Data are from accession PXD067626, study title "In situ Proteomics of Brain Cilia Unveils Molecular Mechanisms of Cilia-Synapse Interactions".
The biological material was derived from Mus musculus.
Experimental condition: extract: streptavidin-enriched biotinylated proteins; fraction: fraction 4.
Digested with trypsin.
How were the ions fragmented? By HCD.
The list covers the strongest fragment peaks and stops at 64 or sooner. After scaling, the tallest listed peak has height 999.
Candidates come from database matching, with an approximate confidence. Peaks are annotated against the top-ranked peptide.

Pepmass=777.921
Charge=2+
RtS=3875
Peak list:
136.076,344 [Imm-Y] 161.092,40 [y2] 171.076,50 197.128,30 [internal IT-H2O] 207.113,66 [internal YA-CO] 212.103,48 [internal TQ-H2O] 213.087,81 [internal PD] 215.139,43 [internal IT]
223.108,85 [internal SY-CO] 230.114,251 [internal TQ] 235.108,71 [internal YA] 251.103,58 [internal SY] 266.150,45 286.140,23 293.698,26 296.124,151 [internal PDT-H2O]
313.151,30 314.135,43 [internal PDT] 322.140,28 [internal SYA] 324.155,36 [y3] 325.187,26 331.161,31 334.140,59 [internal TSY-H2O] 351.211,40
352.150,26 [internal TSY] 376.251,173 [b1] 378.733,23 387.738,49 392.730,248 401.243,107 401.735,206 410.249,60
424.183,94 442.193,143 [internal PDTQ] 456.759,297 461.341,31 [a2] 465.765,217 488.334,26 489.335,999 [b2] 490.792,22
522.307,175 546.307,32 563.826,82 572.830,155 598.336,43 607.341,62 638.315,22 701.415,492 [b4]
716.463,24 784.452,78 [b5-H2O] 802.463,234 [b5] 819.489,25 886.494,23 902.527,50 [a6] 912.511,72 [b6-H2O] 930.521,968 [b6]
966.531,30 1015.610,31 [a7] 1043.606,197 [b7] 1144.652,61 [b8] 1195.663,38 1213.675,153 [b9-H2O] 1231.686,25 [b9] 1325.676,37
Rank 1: [+304.2071]-ALPDTQITSYAA (confidence 99%)
Mods: a TMTpro tag on the N-terminus; Calculated mass: 1553.8262 Da; Backbone bonds with an ion: 9 of 11; Source protein: Hyccin 2 (Hycc2, Q8C729); Taxon: Mus musculus; Termini: one end was not made by the enzyme